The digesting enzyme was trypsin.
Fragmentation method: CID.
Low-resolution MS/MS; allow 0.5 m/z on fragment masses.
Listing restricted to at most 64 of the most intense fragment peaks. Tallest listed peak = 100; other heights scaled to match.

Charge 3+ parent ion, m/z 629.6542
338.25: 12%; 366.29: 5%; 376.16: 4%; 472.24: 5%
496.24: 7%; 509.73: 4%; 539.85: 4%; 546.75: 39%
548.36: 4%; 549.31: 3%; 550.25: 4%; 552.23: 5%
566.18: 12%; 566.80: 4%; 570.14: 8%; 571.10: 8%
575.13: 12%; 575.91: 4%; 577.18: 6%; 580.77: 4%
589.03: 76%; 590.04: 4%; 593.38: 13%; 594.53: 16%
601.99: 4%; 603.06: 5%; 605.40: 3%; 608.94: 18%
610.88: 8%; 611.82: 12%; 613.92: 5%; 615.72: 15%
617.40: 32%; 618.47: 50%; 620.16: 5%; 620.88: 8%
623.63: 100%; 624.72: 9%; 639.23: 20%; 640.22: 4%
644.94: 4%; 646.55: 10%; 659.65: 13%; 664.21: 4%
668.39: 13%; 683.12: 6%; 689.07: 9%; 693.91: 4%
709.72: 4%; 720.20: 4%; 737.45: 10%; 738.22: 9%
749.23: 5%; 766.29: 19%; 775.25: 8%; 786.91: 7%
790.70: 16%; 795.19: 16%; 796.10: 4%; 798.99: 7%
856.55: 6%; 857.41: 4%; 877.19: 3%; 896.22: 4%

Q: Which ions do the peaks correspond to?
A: 338.25 (y2 +YR), 552.23 (y4 +TL), 639.23 (y5 +S), 795.19 (y7 +GV), 896.22 (y8 +T), 577.18 (b3 +[TMT6plex]-DTM), 749.23 (b5 +TA), 877.19 (b6 +Q), 546.75 (b8(2+) +NT), 575.13 (b9(2+) +G), 668.39 (b11(2+) +VS), 566.18 (b9-18(2+)), 615.72 (b10-18(2+)), 766.29 (b13-18(2+)), 623.63 (precursor-18(3+)), 640.22 (y5 M+1), 796.10 (y7 M+1)

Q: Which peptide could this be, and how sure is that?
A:
#1 [TMT6plex]-DTMTAQNTGVSTLYR (prob. 99%)

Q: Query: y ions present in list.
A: y2, y4, y5, y7 and y8.

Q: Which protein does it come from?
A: Catenin delta-2 (Ctnnd2, O35927), residues 1133 to 1147.

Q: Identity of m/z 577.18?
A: At m/z 577.18 the ion is b3, which denotes the first 3 residues (DTM), charge 1+.